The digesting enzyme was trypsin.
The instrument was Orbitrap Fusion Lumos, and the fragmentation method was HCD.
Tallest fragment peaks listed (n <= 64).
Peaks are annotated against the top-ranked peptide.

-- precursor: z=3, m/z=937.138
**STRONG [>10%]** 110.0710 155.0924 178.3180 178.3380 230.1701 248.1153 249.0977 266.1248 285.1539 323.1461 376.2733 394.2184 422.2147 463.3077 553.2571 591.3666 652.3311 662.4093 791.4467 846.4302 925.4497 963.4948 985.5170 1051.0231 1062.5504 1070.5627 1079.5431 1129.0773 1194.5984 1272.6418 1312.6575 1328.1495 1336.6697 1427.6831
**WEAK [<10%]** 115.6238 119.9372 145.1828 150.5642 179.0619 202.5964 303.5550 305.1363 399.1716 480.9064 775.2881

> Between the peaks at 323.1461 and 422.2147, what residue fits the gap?
The distance between the peaks is 99.0686, which fits the residue mass of valine (V), 99.0684.

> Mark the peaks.
y1 +K(tmt): 376.2733
y2 +S: 463.3077
y3 +Q: 591.3666
y4 +A: 662.4093
y5 +E: 791.4467
y7 +GD: 963.4948
y8 +V: 1062.5504
y10 +SY: 1312.6575
y11 +D: 1427.6831
y14(2+) +GQK(tmt): 985.5170
y15(2+) +M: 1051.0231
y16(2+) +G: 1079.5431
y17(2+) +V: 1129.0773
y18(2+) +M: 1194.5984
y20(2+) +GV: 1272.6418
y21(2+) +Q: 1336.6697
b2 +HQ: 266.1248
b3 +G: 323.1461
b4 +V: 422.2147
b5 +M: 553.2571
b6 +V: 652.3311
y21-17(2+): 1328.1495
b2-18: 248.1153
b2-17: 249.0977
b3-18: 305.1363
a4: 394.2184
int(QGV): 285.1539
imm. H: 110.0710
intact tag: 230.1701

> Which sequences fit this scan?
HQGVMVGMGQK(tmt)DSYVGDEAQSK(tmt)
Confidence: high

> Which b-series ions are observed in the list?
b2, b3, b4, b5 and b6.

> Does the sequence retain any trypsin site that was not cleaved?
1 altogether: after K11.

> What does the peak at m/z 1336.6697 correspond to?
Ion: y21(2+). m/z: 1336.6697. Corresponds to the last 21 residues (QGVMVGMGQKDSYVGDEAQSK), charge 2+.

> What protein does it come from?
Actin, cytoplasmic 2 (ACTG1, P63261), residues 40 to 61; the same sequence is also encoded elsewhere (other genes: 5).